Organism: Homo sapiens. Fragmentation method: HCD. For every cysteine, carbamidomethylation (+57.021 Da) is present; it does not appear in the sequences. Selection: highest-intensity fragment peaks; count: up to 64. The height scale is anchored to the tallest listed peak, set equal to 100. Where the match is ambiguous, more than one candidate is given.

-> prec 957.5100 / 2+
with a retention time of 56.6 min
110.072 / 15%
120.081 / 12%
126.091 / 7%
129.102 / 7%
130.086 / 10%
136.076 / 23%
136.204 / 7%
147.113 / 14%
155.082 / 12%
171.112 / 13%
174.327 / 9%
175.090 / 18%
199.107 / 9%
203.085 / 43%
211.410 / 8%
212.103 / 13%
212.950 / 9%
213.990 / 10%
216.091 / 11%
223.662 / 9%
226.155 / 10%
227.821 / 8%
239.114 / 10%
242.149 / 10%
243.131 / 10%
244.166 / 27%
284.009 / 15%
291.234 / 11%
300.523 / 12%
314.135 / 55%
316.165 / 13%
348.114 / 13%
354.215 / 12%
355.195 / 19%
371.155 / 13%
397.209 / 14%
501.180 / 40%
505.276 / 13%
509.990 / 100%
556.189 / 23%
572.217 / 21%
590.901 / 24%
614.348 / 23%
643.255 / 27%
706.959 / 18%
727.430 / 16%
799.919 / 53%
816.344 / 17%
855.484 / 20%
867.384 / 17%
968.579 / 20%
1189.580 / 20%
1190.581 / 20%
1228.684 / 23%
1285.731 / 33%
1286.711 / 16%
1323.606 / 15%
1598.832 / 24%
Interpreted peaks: y1 = 147.113, y2 = 244.166, y5 = 614.348, y6 = 727.430, y7 = 855.484, y8 = 968.579, y10 = 1228.684, y11 = 1285.731, y14 = 1598.832, y14++ = 799.919, b2 = 203.085, b3 = 316.165, y1-H2O = 129.102, y1-NH3 = 130.086, y2-H2O = 226.155, y3-H2O = 354.215, y3-NH3 = 355.195, a2 = 175.090, internal PTD = 314.135, internal PTDG = 371.155, Imm-Y = 136.076
Top candidate: MALPTDGPYLQILEQPK (confidence 0.90)
Modifications: none
Matched intensity: 43%
Cleavages seen: 10 of 16
Protein: Nuclear factor NF-kappa-B p105 subunit (NFKB1, P19838)
Position in protein: 35-51
Protein's organism: Homo sapiens
Precursor neutral mass: 1913.005 Da